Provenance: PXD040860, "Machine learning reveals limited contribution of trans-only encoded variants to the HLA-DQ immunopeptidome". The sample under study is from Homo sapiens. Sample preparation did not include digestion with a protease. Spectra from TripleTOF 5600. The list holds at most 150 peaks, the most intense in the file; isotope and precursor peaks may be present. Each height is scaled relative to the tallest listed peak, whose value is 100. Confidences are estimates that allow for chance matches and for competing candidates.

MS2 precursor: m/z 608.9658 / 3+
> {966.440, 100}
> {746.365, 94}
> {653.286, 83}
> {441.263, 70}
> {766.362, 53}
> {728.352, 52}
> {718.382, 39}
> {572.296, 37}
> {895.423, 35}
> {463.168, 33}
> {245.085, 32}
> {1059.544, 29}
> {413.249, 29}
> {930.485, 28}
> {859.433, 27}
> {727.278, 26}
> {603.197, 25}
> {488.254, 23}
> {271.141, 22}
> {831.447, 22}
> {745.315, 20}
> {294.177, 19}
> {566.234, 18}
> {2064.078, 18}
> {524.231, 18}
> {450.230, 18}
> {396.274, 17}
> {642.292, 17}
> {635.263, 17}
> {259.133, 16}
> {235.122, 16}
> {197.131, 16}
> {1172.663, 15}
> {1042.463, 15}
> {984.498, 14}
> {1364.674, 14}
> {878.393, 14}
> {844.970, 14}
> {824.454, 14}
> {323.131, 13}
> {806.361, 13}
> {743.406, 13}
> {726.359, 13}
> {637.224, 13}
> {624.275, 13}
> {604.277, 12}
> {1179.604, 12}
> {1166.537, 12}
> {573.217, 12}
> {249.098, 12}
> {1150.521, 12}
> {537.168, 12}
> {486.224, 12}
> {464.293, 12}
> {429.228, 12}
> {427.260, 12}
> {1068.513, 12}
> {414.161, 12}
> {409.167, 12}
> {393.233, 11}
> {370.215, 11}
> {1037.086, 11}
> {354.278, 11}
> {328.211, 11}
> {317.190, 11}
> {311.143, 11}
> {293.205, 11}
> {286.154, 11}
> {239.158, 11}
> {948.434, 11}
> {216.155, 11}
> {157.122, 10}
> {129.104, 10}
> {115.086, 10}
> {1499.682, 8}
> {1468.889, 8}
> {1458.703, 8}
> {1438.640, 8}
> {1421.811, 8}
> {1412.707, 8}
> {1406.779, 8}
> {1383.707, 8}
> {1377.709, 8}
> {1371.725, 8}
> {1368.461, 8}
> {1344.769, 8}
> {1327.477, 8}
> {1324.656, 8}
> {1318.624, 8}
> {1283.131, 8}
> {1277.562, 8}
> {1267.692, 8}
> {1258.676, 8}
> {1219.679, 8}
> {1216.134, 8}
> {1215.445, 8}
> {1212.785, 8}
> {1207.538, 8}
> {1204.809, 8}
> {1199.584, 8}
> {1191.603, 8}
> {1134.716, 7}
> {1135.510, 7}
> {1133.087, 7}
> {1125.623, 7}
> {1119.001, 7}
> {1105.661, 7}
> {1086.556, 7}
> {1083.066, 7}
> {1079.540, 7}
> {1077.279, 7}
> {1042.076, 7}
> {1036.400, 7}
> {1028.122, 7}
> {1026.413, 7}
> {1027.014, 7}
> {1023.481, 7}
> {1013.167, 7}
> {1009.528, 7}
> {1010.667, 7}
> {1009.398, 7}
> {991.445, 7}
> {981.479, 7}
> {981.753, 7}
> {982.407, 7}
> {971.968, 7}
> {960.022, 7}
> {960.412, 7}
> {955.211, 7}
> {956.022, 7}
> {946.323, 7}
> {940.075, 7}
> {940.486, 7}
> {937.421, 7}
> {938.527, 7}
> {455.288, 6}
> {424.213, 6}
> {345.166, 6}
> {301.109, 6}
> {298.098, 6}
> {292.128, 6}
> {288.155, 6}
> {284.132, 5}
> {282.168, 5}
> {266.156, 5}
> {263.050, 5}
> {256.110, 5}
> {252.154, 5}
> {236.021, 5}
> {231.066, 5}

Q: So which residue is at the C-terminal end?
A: That is lysine (K).

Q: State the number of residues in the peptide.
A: Residue count: 16.

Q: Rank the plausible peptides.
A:
1. RGQVMSSLAELEDDFK, 99%

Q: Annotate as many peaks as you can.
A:
288.155  internal-SSL
294.177  y2
441.263  b4
524.231  y4
572.296  b5
635.263  y5-H2O
642.292  b6-NH3
653.286  y5
728.352  b7-H2O
746.365  b7
766.362  y6
831.447  a8
859.433  b8
878.393  y7-NH3
930.485  b9
948.434  y8-H2O
966.440  y8
1059.544  b10
1079.540  y9
1166.537  y10

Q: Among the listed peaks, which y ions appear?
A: y2, y4, y5, y6, y8, y9 and y10.

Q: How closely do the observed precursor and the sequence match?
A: The m/z should be 608.9647 in theory, so the error is +1.8 ppm.